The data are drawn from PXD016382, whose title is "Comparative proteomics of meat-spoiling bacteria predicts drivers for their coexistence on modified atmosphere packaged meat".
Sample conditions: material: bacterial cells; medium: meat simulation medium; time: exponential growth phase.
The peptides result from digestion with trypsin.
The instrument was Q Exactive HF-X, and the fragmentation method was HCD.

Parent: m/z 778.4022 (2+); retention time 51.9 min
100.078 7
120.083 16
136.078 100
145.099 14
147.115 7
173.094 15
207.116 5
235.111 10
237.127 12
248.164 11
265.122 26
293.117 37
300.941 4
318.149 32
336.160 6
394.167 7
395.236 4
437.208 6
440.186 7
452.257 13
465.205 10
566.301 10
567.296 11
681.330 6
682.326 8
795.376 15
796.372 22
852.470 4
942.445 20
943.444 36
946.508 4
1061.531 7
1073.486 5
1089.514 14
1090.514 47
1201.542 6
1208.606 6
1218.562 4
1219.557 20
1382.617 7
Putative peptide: AYLFDTTVENNIR
Confidence: highly likely
Monoisotopic mass: 1554.7678 Da
Mass error: +14.1 ppm
Intensity explained: 25%
Bonds covered: 4 of 12
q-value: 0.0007
Measured neutral mass: 1554.790 Da
Stretches of unproven order: A1-Y2, T6-R13
Fragment annotation: 136.078 (immonium Y); 120.083 (immonium F); 235.111 (b(2)); 1061.531 (y(9)); 1208.606 (y(10)); 207.116 (a(2)); 946.508 (y(8))